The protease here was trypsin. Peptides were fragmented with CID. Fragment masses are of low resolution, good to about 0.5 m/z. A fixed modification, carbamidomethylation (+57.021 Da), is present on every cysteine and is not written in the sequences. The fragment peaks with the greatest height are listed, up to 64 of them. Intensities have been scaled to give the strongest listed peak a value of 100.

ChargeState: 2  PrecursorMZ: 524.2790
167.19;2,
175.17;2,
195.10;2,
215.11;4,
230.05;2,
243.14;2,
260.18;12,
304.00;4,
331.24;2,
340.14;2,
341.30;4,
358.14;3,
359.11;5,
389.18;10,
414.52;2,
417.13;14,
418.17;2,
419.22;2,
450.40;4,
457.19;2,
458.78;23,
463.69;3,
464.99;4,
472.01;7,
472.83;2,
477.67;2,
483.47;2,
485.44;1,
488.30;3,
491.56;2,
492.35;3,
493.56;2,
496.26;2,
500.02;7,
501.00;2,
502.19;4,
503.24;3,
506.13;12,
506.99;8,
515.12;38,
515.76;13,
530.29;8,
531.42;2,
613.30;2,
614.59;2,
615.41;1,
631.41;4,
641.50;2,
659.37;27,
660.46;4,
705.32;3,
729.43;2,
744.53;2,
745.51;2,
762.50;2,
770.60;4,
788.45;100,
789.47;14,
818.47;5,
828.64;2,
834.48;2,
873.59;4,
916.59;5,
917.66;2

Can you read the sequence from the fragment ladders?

The precursor m/z of 524.2790 at charge 2+ translates to a neutral mass of 1046.543 Da.

The y ions, taken from the C-terminus, build up from water plus a proton (19.018):
y2 304.00: +284.98 = a gap that fits E + R, or V + W (order open)
y3 417.13: +113.13 = L/I
y4 530.29: +113.16 = L/I
y5 659.37: +129.08 = E
y6 788.45: +129.08 = E
y7 916.59: +128.14 = K/Q
Delta mass, final y ion to intact peptide (MH+): 130.96 = M

Start at 1.007 (a proton) and follow the b series from the N-terminus:
b2 260.18: +259.17 = a gap that fits C(+57.02) + V, or K/Q + M (order open)
b3 389.18: +129.00 = E
b5 631.41: +242.23 = a gap that fits E + L/I, or K/Q + N (order open)
b7 873.59: +242.18 = a gap that fits E + L/I, or K/Q + N (order open)
From the last b ion to the whole peptide (MH+ - H2O): 155.95 = R

From b 873.59, y 304.00 and the neutral mass: 129.03 = E

MKEEIIER, calculated mass 1046.543 Da, is the peptide that was matched. Note that the steps do not separate L from I or K from Q.

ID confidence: very high, 99%
Peak labels: 304.00 is y2; 417.13 is y3; 530.29 is y4; 659.37 is y5; 788.45 is y6; 916.59 is y7; 458.78 is y7++; 260.18 is b2; 389.18 is b3; 631.41 is b5; 873.59 is b7; 243.14 is b2-NH3; 515.12 is prec-H2O++; 418.17 is y3 13C; 531.42 is y4 13C; 660.46 is y5 13C; 789.47 is y6 13C; 917.66 is y7 13C